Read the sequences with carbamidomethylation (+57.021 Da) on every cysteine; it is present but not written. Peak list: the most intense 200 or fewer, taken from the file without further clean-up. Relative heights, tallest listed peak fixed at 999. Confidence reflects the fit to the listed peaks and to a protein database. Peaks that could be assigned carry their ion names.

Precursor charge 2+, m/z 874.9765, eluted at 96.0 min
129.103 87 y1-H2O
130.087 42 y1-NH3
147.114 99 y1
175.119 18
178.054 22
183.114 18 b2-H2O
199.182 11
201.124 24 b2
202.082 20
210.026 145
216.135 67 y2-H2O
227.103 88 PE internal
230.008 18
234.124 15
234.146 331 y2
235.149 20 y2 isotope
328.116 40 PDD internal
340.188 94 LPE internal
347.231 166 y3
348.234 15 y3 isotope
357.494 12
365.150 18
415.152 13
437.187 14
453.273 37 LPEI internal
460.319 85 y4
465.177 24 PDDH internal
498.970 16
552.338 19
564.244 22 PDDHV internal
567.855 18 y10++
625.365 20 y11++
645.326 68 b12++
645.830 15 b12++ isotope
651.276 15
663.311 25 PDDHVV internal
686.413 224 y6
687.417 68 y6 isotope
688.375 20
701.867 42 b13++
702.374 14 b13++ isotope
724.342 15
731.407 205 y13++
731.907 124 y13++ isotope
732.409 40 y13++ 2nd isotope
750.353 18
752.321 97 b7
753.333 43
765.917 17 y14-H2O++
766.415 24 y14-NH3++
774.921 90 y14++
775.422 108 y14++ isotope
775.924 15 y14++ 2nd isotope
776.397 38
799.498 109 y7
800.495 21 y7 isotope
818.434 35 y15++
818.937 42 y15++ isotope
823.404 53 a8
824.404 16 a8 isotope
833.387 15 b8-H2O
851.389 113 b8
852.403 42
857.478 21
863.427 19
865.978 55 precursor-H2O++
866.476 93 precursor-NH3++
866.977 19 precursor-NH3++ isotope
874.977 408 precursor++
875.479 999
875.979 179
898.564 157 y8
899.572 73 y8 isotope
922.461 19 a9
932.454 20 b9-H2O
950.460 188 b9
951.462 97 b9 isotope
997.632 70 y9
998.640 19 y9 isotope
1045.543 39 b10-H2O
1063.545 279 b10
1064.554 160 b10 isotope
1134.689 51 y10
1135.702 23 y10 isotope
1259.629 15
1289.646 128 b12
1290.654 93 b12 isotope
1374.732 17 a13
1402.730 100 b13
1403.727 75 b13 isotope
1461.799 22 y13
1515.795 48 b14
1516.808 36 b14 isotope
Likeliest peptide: LSSPDDHVVLPEIISK
Certainty: near certain
Other possibilities: -
PTMs: none | Elemental formula: C78H129N19O26 | Calculated monoisotopic mass: 1747.9356 Da | Intensity explained: 75% | Cleavages seen: 13 of 15 | Residues the ladder does not order: P4-D5, P11-E12

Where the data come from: Peptides were generated by digestion with trypsin. Spectra from Q Exactive.